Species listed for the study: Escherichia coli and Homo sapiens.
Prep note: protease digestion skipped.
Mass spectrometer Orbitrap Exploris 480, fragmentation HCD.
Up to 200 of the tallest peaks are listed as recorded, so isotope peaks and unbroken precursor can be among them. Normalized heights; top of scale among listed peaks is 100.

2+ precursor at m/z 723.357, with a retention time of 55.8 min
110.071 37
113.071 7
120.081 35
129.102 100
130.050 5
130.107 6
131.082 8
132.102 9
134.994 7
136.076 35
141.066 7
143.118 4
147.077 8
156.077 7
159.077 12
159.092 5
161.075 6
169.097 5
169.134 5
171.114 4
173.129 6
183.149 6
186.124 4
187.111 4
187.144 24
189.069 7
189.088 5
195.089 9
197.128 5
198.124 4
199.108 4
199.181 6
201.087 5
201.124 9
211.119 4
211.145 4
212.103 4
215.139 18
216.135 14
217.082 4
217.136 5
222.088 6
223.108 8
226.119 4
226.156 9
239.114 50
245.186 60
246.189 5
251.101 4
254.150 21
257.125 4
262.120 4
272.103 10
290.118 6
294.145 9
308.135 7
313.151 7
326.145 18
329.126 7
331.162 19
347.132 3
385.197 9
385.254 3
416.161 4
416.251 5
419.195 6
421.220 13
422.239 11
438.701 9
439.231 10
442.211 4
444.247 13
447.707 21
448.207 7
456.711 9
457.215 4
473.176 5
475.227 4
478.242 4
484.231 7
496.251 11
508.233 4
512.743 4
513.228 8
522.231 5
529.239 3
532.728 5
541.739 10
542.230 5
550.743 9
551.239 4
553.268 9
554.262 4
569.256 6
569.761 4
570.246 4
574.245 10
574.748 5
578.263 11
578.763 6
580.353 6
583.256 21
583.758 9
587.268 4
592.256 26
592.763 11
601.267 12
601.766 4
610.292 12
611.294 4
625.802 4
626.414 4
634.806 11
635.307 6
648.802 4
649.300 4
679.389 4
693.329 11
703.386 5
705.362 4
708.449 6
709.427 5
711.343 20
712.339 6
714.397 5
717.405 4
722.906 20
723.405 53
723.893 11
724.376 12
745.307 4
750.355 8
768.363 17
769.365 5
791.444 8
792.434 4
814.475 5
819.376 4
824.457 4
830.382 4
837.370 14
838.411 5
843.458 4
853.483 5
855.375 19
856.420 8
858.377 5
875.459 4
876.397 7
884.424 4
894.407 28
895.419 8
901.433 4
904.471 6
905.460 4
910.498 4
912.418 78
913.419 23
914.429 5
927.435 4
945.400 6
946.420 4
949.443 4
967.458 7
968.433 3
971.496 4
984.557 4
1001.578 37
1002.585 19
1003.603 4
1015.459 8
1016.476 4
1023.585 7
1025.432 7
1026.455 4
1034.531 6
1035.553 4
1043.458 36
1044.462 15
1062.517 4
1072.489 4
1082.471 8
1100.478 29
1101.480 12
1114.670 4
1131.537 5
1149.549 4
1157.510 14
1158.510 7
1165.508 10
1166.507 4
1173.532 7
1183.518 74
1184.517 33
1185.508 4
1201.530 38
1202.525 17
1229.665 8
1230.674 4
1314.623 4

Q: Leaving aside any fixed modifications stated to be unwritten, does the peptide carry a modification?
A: No, none to report.

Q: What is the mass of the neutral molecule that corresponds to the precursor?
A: Taking the proton mass 1.00728 off the m/z and then multiplying by 2 gives 1444.699 Da.

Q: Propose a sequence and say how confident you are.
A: THSLGGGTGSGMGTLL - confident, 99%

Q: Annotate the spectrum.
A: 912.42 b11, 1183.52 b14-H2O, 245.19 y2, 239.11 b2, 1201.53 b14, 110.07 immonium H, 1043.46 b12, 1184.52 b14-H2O isotope, 1100.48 b13, 894.41 b11-H2O, 592.26 b14-H2O++, 187.14 internal TL-CO, 913.42 b11 isotope, 447.71 b11-H2O++, 711.34 b8, 215.14 internal TL, 326.15 b3, 1202.53 b14 isotope, 768.36 b9, 1044.46 b12 isotope, 421.22 b4-H2O, 159.08 internal GT, 1101.48 b13 isotope, 610.29 b7, 601.27 b14++, 693.33 b8-H2O, 592.76 b14-H2O++ isotope, 496.25 b5, 541.74 b13-H2O++, 439.23 b4, 456.71 b11++, 550.74 b13++, 132.10 y1, 553.27 b6, 201.12 internal SL, 750.36 b9-H2O, 1082.47 b13-H2O, 1015.46 a12, 513.23 b12-H2O++, 131.08 internal GT-CO, 448.21 b11-H2O++ isotope, 189.07 internal GM, 1173.53 a14, 141.07 internal GT-H2O, 308.14 b3-H2O, 173.13 internal SL-CO, 712.34 b8 isotope, 290.12 internal MGT, 419.20 b10-H2O++, 161.08 internal GM-CO, 769.37 b9 isotope, 197.13 internal TL-H2O, 246.19 y2 isotope, 914.43 b11 2nd isotope, 522.23 b12++, 601.77 b14++ isotope, 884.42 a11, 648.80 b15-H2O++, 143.12 internal LG-CO, 171.11 internal LG, 1314.62 b15, 1072.49 a13, 457.22 b11++ isotope, 211.12 a2, 649.30 b15-H2O++ isotope, 611.29 b7 isotope, 478.24 b5-H2O